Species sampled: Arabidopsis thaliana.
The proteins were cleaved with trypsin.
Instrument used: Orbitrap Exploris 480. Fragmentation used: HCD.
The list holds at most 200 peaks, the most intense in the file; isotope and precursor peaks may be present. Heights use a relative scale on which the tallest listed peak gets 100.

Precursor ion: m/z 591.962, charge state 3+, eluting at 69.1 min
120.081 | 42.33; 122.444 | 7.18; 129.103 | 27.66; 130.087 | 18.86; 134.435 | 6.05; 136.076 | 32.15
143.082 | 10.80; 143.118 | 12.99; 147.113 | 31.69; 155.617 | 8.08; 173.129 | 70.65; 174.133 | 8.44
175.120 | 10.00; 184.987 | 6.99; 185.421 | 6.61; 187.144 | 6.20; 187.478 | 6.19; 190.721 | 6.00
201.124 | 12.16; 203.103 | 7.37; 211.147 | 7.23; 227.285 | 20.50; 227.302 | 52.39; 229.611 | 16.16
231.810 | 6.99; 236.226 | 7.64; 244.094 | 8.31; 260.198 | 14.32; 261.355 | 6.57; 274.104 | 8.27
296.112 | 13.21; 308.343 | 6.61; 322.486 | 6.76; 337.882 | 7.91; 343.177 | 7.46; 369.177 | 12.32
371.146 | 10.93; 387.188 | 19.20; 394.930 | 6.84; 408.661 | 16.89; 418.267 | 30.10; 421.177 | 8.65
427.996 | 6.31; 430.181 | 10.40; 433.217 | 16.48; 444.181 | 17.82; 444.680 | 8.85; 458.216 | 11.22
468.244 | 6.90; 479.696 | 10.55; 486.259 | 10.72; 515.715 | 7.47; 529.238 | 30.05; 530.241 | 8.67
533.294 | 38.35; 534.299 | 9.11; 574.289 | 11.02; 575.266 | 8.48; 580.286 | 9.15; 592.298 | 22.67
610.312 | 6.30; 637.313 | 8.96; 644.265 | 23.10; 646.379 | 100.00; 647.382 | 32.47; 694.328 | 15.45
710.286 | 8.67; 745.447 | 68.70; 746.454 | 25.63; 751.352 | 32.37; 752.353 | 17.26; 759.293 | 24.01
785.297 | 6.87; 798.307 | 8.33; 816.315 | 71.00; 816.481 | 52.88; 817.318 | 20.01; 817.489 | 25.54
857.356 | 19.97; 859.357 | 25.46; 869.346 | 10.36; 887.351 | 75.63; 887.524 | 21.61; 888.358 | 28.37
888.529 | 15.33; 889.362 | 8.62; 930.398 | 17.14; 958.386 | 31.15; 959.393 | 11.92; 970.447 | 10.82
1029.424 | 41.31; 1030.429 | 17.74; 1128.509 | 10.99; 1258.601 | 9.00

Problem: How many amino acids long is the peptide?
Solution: The peptide has 18 residues.

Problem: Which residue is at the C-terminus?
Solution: Lysine [K].

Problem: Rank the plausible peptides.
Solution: ERAGDN(+0.98)DGAAAVLDSAIK
Match confidence: 0.90

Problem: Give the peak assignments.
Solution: 129.10 y1-H2O, 130.09 y1-NH3, 143.08 int AA, 147.11 y1, 201.12 y4-NH3(2+), 244.09 int AGD, 260.20 y2, 274.10 int DSA, 371.15 b7-H2O(2+), 387.19 int LDSA, 408.66 b8(2+), 418.27 y4, 444.18 b9(2+), 444.68 b9(2+) iso1, 479.70 b10(2+), 529.24 b5, 530.24 b5 iso1, 533.29 y5, 534.30 y5 iso1, 644.27 b6, 646.38 y6, 647.38 y6 iso1, 745.45 y7, 746.45 y7 iso1, 759.29 b7, 798.31 b8-H2O, 816.32 b8, 816.48 y8, 817.32 b8 iso1, 817.49 y8 iso1, 859.36 a9, 869.35 b9-H2O, 887.35 b9, 887.52 y9, 888.36 b9 iso1, 888.53 y9 iso1, 889.36 b9 iso2, 930.40 a10, 958.39 b10, 959.39 b10 iso1, 1029.42 b11, 1030.43 b11 iso1

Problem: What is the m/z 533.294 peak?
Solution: The ion observed at m/z 533.294 is y5. It represents the last 5 residues (DSAIK), charge 1+.